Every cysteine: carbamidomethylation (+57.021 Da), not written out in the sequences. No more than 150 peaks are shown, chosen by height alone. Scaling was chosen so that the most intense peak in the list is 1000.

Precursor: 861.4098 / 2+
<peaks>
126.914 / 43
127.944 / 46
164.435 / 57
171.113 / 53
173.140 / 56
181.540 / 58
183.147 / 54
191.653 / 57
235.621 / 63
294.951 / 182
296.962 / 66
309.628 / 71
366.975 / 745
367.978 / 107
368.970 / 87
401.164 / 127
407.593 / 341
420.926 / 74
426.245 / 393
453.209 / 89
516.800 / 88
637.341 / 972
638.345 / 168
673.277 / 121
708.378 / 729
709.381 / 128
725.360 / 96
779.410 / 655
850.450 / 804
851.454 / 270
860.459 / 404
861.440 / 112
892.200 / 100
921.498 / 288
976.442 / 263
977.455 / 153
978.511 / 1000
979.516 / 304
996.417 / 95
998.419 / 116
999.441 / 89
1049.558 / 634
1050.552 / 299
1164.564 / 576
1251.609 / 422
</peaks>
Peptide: SAGGPTSDAGAAAAPNPGPR
Match probability: 99%
Modified residues: none
Monoisotopic mass: 1720.8129 Da
Mass error: -4.5 ppm
Backbone bonds with an ion: 11 of 19
Protein match: Transmembrane and coiled-coil domains protein 2 (TMCC2, O75069)
Measured neutral mass: 1720.805 Da
Order taken from the database: S1-G4, P5-T6, P15-N16, P17-R20
Fragment matches: 426.245 y4, 637.341 y6, 708.378 y7, 779.410 y8, 850.450 y9, 921.498 y10, 978.511 y11, 1049.558 y12, 1164.564 y13, 1251.609 y14, 725.360 y16++, 673.277 b8, 453.209 b6-H2O, 401.164 internal PTSD, 638.345 y6 isotope, 709.381 y7 isotope, 851.454 y9 isotope, 979.516 y11 isotope

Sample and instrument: The biological source of the sample is Homo sapiens. Fragmentation was carried out by HCD.